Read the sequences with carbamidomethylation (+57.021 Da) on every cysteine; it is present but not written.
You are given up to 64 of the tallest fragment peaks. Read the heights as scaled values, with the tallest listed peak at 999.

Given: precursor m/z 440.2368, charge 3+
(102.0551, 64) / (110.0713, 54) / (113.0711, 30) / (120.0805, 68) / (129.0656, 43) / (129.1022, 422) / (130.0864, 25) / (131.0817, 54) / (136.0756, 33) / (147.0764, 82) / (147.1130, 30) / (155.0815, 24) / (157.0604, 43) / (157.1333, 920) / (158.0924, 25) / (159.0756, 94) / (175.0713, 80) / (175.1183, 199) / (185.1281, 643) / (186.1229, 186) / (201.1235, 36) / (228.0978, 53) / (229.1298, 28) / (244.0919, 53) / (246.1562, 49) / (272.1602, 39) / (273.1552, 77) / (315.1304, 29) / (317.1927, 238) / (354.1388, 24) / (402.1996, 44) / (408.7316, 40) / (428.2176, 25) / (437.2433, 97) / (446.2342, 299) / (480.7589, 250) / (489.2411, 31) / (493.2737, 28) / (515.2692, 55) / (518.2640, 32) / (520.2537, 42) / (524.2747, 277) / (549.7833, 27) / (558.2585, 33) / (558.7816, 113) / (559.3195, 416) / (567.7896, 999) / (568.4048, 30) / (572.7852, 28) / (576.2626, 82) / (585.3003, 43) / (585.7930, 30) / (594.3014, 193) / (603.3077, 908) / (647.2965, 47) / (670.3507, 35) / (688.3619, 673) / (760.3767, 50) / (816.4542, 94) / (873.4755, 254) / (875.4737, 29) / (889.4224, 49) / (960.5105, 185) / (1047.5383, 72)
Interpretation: IASSSGKEIEAAR (0.99)
Chemical formula: C54H95N17O21; Theoretical neutral mass: 1317.6888 Da; Explained intensity: 83%; Bonds covered: 11 of 12
Explained peaks:
* 102.0551 = imm. E
* 131.0817 = int(AS-CO)
* 147.0764 = int(SS-CO)
* 157.0604 = int(SS-H2O)
* 157.1333 = a2
* 158.0924 = y1-NH3
* 159.0756 = int(AS)
* 175.0713 = int(SS)
* 175.1183 = y1
* 185.1281 = b2
* 186.1229 = int(GK)
* 229.1298 = y2-NH3
* 246.1562 = y2
* 272.1602 = b3
* 273.1552 = int(SGK)
* 317.1927 = y3
* 402.1996 = int(SGKE)
* 408.7316 = y7++
* 428.2176 = b5-H2O
* 446.2342 = y4
* 480.7589 = y9++
* 515.2692 = y10-H2O++
* 524.2747 = y10++
* 558.7816 = y11-H2O++
* 559.3195 = y5
* 567.7896 = y11++
* 594.3014 = y12-H2O++
* 603.3077 = y12++
* 670.3507 = y6-H2O
* 688.3619 = y6
* 760.3767 = b8
* 816.4542 = y7
* 873.4755 = b9
* 960.5105 = y9
* 1047.5383 = y10

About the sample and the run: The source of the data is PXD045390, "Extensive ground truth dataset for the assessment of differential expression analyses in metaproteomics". The proteins had been digested by trypsin. These are HCD spectra acquired on Orbitrap Exploris 480.